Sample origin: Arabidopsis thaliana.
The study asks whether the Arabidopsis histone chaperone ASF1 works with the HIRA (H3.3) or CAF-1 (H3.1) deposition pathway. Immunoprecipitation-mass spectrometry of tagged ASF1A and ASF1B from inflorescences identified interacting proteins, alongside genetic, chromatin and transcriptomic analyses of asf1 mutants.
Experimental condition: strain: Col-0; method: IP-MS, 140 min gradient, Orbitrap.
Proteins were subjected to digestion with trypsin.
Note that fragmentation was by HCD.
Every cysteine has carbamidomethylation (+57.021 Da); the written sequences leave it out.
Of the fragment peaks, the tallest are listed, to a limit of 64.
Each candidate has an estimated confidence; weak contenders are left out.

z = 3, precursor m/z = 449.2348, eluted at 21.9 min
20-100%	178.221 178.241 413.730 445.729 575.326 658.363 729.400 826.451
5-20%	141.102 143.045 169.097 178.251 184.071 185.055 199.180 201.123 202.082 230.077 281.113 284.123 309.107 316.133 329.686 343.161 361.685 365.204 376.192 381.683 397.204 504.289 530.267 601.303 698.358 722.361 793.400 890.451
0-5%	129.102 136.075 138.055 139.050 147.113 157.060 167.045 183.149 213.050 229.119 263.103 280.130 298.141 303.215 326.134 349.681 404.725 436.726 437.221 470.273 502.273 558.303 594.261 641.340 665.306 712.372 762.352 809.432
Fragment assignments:
- 147.113: y1 +K
- 303.215: y2 +R
- 504.289: y4 +SN
- 575.326: y5 +A
- 722.361: y6 +M[Oxidation]
- 361.685: y6^2
- 793.400: y7 +A
- 397.204: y7^2
- 890.451: y8 +P
- 445.729: y8^2
- 502.273: y9^2 +L
- 230.077: b2 +ND
- 343.161: b3 +I
- 129.102: y1-18
- 558.303: y5-17
- 658.363: y6-64
- 329.686: y6-64^2
- 729.400: y7-64
- 365.204: y7-64^2
- 826.451: y8-64
- 413.730: y8-64^2
- 436.726: y8-18^2
- 437.221: y8-17^2
- 470.273: y9-64^2
- 213.050: b2-17
- 326.134: b3-17
- 202.082: a2
- 316.133: internal PAM[Oxidation]
Possible sequences:
1. NDILPAM[Oxidation]ASNRK (99%)
Chemical formula: C55H96N18O19S | Mass error: +0.4 ppm | Share of listed intensity explained: 52% | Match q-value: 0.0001 | Measured neutral mass: 1344.683 Da | Stretches of unproven order: N1-D2, S9-N10